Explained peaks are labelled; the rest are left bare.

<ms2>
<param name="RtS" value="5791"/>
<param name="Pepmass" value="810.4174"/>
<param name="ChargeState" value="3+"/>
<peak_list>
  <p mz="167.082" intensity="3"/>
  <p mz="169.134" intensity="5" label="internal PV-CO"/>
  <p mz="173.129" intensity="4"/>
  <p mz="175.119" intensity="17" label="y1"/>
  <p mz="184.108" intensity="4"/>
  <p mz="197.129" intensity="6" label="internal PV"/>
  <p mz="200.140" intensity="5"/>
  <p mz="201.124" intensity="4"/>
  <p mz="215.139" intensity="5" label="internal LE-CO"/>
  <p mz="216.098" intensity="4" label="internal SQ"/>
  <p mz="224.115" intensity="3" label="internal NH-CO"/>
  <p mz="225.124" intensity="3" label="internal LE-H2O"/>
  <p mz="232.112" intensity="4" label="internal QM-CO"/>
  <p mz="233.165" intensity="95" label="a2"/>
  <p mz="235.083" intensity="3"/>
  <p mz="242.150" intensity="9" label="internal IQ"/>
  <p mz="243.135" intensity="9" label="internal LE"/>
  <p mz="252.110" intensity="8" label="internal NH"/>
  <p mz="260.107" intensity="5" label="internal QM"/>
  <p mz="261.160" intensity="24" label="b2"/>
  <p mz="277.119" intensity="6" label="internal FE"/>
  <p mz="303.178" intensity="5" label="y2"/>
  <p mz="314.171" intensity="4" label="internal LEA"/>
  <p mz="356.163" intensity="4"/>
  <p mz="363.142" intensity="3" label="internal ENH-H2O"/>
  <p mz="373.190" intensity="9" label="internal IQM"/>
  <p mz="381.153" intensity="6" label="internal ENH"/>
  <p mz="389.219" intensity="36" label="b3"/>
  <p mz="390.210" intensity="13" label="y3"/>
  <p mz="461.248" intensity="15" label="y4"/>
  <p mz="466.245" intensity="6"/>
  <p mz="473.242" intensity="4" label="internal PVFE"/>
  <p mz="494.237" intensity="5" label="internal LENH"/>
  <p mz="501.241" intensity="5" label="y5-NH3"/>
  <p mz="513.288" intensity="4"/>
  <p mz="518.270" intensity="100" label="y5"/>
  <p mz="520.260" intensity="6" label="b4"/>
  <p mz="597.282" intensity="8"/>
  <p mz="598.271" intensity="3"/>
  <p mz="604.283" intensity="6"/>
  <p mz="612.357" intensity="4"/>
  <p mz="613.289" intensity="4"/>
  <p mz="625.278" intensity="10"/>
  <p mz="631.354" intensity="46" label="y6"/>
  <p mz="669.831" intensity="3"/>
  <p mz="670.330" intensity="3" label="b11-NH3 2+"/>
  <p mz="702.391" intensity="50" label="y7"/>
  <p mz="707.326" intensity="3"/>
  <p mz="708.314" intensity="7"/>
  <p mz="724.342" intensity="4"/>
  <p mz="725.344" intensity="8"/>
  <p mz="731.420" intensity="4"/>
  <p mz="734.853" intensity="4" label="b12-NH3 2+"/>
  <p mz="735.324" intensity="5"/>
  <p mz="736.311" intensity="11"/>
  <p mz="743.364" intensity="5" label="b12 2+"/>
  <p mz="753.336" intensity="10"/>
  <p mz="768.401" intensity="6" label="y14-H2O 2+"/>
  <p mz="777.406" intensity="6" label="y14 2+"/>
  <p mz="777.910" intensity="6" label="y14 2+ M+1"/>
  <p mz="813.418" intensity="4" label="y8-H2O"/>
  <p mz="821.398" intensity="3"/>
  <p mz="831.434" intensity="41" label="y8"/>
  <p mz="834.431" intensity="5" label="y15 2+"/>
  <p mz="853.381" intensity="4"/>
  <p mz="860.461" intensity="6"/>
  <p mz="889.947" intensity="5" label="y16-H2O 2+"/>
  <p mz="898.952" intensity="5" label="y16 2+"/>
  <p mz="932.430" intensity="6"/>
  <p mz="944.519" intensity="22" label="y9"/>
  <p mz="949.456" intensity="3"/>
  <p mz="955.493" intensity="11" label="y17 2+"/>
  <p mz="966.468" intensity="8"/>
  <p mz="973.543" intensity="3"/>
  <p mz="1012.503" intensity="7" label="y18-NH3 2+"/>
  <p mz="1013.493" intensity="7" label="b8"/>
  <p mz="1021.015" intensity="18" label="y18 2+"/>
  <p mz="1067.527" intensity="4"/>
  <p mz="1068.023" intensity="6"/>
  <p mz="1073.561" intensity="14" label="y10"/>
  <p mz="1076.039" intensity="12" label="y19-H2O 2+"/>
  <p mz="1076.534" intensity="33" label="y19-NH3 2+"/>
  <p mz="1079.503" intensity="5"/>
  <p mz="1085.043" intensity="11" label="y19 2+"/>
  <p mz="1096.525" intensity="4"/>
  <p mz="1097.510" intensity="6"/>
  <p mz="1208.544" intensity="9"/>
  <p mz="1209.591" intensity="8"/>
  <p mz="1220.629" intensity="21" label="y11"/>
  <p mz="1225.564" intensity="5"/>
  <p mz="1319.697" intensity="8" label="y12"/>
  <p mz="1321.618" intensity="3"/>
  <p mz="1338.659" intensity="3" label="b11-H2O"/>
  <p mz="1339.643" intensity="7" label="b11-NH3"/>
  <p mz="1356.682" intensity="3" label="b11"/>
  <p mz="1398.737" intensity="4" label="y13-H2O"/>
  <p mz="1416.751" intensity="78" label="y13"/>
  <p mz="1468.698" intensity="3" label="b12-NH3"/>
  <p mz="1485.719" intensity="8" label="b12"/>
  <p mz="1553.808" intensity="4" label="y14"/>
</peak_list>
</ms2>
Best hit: FIQMLENHPVFELEALGASQR
Estimated probability: 0.99
Formula: C109H169N29O32S; Monoisotopic mass: 2428.2209 Da; Backbone bonds with an ion: 19 of 20; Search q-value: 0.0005; Order not shown by the fragments: F1-I2

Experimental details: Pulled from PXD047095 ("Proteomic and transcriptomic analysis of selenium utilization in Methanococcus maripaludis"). Organism: Methanococcus maripaludis. The sample: strain: JJ (DSM 2067); genome: CP026606; material: cells; medium: McSe medium. Peptides were generated by digestion with trypsin. Setup: Q Exactive, HCD.